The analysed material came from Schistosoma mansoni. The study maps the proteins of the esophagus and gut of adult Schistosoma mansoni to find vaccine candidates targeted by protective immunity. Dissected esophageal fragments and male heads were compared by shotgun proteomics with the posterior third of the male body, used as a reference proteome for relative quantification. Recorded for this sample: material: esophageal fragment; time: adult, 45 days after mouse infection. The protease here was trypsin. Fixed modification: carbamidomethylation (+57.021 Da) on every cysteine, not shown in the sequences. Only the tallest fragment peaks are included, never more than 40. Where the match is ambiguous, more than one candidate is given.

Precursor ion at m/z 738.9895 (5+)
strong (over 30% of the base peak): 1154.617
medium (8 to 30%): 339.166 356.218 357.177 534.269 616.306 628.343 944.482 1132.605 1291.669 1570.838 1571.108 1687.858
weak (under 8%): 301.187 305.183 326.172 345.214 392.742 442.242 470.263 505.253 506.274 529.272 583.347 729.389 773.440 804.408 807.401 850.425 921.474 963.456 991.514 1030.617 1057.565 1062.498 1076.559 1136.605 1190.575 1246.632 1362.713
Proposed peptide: IIEINLDTLEPHVNGPFTPDLAHPISQLSSHASK
Confidence: fairly confident, 90%
Modifications: none; Theoretical neutral mass: 3689.9053 Da; Error: +1.6 ppm; Explained intensity: 40%; Bond coverage: 11 of 33; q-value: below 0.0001; Source protein: Aconitate hydratase, mitochondrial (A0A3Q0KGR3); Neutral mass: 3689.911 Da; Stretches of unproven order: I1-E3, I4-N5, L6-L21, H23-P24, S26-Q27, A32-K34
Fragment assignments:
* 356.218 = b3
* 944.482 = y9
* 534.269 = internal PDLAH
* 616.306 = y6
* 339.166 = internal EIN-H2O
* 1291.669 = y12
* 357.177 = internal EIN
* 1057.565 = y10
* 583.347 = b5
* 470.263 = internal IEIN
* 729.389 = y7
* 505.253 = internal PHVNG
* 326.172 = internal PDL
* 305.183 = y3
* 529.272 = y5
* 442.242 = y4
* 1362.713 = y13